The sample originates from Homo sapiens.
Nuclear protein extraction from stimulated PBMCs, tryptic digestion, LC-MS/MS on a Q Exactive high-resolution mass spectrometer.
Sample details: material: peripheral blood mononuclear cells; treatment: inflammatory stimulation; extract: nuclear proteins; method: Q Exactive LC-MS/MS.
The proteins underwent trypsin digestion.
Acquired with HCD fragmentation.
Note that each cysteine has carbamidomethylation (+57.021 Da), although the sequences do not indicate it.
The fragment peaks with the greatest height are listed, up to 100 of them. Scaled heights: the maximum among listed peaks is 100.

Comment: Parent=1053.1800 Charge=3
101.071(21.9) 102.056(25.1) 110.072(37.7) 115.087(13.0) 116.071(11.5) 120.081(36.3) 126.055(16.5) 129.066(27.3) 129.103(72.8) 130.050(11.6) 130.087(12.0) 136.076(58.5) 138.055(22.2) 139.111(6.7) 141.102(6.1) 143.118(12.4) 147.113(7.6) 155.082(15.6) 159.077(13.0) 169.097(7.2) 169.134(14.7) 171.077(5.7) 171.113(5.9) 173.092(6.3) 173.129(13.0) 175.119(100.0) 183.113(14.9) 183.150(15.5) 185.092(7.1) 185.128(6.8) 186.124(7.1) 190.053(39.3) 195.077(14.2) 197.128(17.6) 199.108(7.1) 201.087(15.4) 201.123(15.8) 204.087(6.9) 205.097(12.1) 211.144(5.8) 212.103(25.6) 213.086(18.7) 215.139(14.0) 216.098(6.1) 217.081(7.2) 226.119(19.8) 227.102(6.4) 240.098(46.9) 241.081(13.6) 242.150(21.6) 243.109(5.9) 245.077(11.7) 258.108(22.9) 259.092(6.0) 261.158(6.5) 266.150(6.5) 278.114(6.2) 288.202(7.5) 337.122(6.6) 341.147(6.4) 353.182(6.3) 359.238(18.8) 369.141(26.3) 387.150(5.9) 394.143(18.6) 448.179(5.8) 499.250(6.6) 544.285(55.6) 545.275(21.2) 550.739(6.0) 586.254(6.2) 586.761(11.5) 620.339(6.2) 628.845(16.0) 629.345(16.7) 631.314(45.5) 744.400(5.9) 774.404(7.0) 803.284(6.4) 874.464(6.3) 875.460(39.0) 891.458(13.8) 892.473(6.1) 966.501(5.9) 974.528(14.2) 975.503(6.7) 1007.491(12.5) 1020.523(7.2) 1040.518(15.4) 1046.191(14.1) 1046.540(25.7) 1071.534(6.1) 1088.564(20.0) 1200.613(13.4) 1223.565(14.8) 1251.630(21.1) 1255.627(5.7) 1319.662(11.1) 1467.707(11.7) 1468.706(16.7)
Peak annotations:
175.119,y1 +R
288.202,y2 +L
359.238,y3 +A
774.404,y7
875.460,y8 +T
974.528,y9 +V
1088.564,y10 +N
1251.630,y11 +Y
1467.707,y13 +SE
1020.523,y19++
1071.534,y10-NH3
212.103,b2-H2O
213.086,b2-NH3
101.071,a1
102.056,Imm-E
136.076,Imm-Y
1468.706,y13 13C
ID: QTAEESGITNSASSTLLSEYNVTN(deam)NSVALR (45%); else QTAEESGITNSASSTLLSEYNVTNN(deam)SVALR (40%)
The doubt is over which residue is modified.
Protein match: Cell division cycle 5-like protein (CDC5L, Q99459)
Protein positions: 322-351
Species: Homo sapiens